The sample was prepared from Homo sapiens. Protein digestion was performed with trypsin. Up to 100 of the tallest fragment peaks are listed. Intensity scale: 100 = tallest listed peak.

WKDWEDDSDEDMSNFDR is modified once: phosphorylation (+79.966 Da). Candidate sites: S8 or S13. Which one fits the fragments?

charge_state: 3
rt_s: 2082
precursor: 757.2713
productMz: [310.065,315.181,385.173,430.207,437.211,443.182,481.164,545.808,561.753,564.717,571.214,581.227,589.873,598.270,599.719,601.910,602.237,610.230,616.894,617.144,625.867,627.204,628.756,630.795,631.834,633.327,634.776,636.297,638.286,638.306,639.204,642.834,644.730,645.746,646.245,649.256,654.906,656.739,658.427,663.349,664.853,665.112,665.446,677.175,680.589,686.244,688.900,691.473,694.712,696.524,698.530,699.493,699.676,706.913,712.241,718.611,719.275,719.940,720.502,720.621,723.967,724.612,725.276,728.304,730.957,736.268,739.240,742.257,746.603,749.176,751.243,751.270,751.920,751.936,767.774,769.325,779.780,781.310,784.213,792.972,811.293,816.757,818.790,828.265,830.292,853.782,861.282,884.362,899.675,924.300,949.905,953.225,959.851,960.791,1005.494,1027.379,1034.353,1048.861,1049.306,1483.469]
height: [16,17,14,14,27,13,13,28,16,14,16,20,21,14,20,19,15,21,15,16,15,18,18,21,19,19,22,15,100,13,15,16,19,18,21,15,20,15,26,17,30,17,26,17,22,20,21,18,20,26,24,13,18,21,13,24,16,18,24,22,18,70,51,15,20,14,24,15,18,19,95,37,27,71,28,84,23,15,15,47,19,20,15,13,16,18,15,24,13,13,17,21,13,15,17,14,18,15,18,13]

The site is S8: WKDWEDDS(+79.97)DEDMSNFDR. y5 at 638.286, b11 2+ at 751.243 and y6 at 769.325 can be explained by S8 but not by S13.

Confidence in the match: 0.99
Identified fragments: 437.211 y3, 638.286 y5, 769.325 y6, 385.173 y6 2+, 884.362 y7, 564.717 y9 2+, 315.181 b2, 430.207 b3, 751.243 b11 2+, 816.757 b12 2+, 639.204 y10-H2O 2+, 656.739 y11-H3PO4 2+, 598.270 b4-H2O, 728.304 b5-NH3, 644.730 b10-H3PO4 2+, 1483.469 b11-H2O, 767.774 b12-H3PO4 2+, 811.293 b13-H3PO4 2+, 724.612 parent-H3PO4 3+, 751.270 parent-H2O 3+